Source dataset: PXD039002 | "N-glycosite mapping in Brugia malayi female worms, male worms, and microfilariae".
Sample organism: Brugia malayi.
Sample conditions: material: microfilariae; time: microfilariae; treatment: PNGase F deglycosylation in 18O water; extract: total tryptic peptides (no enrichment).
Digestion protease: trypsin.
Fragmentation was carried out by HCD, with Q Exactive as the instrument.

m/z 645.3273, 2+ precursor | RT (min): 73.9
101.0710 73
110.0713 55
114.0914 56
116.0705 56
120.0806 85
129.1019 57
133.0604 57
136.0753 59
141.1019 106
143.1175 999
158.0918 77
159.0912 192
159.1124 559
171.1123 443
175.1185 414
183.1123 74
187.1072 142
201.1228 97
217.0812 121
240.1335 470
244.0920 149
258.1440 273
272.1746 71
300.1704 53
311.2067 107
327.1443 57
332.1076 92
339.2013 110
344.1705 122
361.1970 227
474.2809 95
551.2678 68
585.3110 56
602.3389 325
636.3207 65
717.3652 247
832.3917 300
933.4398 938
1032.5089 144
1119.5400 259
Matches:
#1 GLSVTDDQLWR | 99%
Modified residues: none | Calculated mass: 1288.6412 Da | Precursor mass error: -0.9 ppm | Share of listed intensity explained: 91% | Bond coverage: 9 of 10 | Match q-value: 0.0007 | Neutral mass: 1288.640 Da
Peak labels:
mz,ion
101.0710,Imm-Q
143.1175,a2
158.0918,y1-17
159.0912,Imm-W
159.1124,int. SV-28
171.1123,b2
175.1185,y1
183.1123,int. LS-18
187.1072,int. SV
201.1228,int. LS
217.0812,int. TD
240.1335,b3-18
244.0920,int. DQ
258.1440,b3
272.1746,int. LW-28
300.1704,int. LW
332.1076,int. TDD
339.2013,b4-18
344.1705,y2-17
361.1970,y2
474.2809,y3
551.2678,y9-18(2+)
585.3110,y4-17
602.3389,y4
636.3207,precursor-18(2+)
717.3652,y5
832.3917,y6
933.4398,y7
1032.5089,y8
1119.5400,y9